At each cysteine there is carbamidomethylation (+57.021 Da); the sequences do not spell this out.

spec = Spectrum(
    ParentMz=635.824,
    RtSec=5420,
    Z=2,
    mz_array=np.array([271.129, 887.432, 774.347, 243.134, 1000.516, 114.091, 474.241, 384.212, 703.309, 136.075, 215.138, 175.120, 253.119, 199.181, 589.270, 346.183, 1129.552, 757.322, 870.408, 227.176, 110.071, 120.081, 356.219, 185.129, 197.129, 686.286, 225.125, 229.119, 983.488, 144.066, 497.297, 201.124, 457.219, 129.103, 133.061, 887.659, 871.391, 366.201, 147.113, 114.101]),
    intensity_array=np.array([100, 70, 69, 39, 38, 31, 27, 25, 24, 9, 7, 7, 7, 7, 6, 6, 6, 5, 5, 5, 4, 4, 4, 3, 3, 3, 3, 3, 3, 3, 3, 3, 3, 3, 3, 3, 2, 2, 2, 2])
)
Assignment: [+42.0106]-VEIIANDQGNR [0.40]; else [+42.0106]-VEILANDQGNR [0.40]
Matched peaks for the leading candidate: 114.09 a1 | 175.12 y1 | 185.13 int IA | 199.18 int II-CO | 227.18 int II | 243.13 a2 | 253.12 b2-H2O | 271.13 b2 | 346.18 y3 | 356.22 a3 | 366.20 b3-H2O | 384.21 b3 | 457.22 y4-NH3 | 474.24 y4 | 497.30 b4 | 589.27 y5 | 686.29 y6-NH3 | 703.31 y6 | 757.32 y7-NH3 | 774.35 y7 | 870.41 y8-NH3 | 887.43 y8 | 983.49 y9-NH3 | 1000.52 y9 | 1129.55 y10

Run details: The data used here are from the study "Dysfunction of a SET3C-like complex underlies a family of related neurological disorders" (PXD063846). The sample analysed here came from Mus musculus. Experimental condition: strain: Flp-In T-REx 293; material: cells; genotype: TBLR1 knockout; treatment: bait: wild-type TBLR1-mCherry. Peptides were generated by digestion with trypsin. Dissociation method: HCD.